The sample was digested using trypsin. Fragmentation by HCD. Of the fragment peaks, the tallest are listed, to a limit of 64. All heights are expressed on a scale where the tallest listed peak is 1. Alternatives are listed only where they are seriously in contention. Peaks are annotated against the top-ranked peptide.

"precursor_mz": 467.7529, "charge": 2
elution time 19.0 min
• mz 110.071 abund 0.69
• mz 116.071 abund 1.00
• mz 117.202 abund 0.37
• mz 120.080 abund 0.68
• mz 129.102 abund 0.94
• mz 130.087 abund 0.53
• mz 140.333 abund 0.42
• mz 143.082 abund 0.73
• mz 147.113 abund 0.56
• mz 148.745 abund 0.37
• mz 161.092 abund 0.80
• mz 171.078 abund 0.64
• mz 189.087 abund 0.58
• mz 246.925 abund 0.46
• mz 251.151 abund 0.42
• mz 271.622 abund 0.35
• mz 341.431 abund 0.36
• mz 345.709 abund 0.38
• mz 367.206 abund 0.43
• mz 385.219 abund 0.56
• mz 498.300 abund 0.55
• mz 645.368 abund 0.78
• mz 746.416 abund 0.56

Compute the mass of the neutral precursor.
933.491 Da; that is (m/z − 1.00728) times 2.

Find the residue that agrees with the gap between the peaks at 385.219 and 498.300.
Subtraction gives 113.081, which matches the residue mass of leucine or isoleucine (L/I) (113.084).

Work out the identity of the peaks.
147.113 [y1 +K], 385.219 [y3 +HT], 498.300 [y4 +L], 645.368 [y5 +F], 746.416 [y6 +T], 189.087 [b2 +ST], 129.102 [y1-H2O], 130.087 [y1-NH3], 367.206 [y3-H2O], 171.078 [b2-H2O], 161.092 [a2], 251.151 [internal-LH], 110.071 [imm(H)], 120.080 [imm(F)]

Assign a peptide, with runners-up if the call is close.
- STTFLHTK (0.99)

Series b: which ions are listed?
b2.

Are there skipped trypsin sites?
Missed cleavages: none.

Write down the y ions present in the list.
y1, y3, y4, y5 and y6.

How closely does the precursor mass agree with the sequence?
-0.8 ppm, based on a calculated m/z of 467.7533.